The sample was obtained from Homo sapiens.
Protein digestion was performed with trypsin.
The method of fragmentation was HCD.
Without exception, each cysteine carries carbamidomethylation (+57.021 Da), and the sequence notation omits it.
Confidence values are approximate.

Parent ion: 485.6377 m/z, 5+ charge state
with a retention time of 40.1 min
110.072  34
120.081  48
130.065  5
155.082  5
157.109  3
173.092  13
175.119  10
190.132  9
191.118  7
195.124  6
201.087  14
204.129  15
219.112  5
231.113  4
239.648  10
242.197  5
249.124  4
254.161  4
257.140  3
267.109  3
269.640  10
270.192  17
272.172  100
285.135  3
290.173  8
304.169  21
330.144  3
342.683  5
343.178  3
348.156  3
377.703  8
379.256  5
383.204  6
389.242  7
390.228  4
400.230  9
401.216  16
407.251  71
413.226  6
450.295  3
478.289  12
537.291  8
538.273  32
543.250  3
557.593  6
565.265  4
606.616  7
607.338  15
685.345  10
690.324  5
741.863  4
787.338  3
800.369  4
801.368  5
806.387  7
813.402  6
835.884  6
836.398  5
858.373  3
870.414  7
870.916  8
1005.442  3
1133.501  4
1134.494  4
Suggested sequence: RLHAEFAAERDWEQFHQ[Deamidated]PR
Assignment confidence: 99%
PTMs: deamidation on Q17 | Chemical formula: C108H154N34O31 | Calculated monoisotopic mass: 2423.1519 Da | Precursor error: +0.1 ppm | Protein match: dCTP pyrophosphatase 1 (DCTPP1, Q9H773) | Protein's organism: Homo sapiens | Precursor neutral mass: 2423.152 Da
Annotation: imm H 110.07, imm F 120.08, y1-H2O 157.11, internal AE-CO 173.09, y1 175.12, internal FA-CO 191.12, b3-H2O++ 195.12, internal AE 201.09, b3++ 204.13, internal FA 219.11, b4++ 239.65, a2 242.20, y2-H2O 254.16, internal FH-CO 257.14, internal HQ[Deamidated] 267.11, y4++ 269.64, b2 270.19, y2 272.17, internal FH 285.14, b5++ 304.17, internal AEF-H2O 330.14, y5++ 343.18, internal AEF 348.16, b6++ 377.70, a3 379.26, y3-H2O 383.20, b3-H2O 389.24, b3-NH3 390.23, y3 401.22, b3 407.25, b7++ 413.23, a4 450.30, b4 478.29, y4 538.27, y13+++ 557.59, y14+++ 606.62, b5 607.34, y5 685.35, b12++ 741.86, y12++ 800.37, b13++ 806.39, y6 813.40, y13++ 835.88, b14++ 870.41, b14++ iso1 870.92